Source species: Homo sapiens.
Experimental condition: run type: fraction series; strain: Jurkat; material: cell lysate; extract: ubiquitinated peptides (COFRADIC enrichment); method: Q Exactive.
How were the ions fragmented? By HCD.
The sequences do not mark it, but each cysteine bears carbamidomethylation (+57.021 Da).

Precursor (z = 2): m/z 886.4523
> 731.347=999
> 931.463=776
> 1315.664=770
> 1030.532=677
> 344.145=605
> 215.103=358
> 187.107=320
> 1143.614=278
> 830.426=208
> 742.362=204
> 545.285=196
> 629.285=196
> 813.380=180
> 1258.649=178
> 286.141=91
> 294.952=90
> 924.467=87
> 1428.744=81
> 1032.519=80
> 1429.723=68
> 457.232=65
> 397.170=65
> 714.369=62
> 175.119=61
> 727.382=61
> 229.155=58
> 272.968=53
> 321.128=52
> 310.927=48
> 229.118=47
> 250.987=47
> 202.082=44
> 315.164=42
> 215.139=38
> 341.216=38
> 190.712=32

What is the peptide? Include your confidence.
DVQ(deam)IGDIVTVGECRPL 0.99

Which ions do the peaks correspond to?
* 731.347 = y6+
* 931.463 = y8+
* 1315.664 = y12+
* 1030.532 = y9+
* 344.145 = b3+
* 215.103 = b2+
* 187.107 = a2+
* 1143.614 = y10+
* 830.426 = y7+
* 742.362 = b7+
* 545.285 = y4+
* 629.285 = b6+
* 813.380 = y7-NH3+
* 1258.649 = y11+
* 286.141 = int(IGD)
* 924.467 = b9-H2O+
* 1428.744 = y13+
* 457.232 = b4+
* 714.369 = a7+
* 229.155 = y2+
* 229.118 = int(VQ(deam))

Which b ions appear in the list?
b2, b3, b4, b6 and b7.

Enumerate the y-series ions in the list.
y2, y4, y6, y7, y8, y9, y10, y11, y12 and y13.

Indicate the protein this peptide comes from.
Small ribosomal subunit protein uS17 (RPS11, P62280), residues 119 to 134.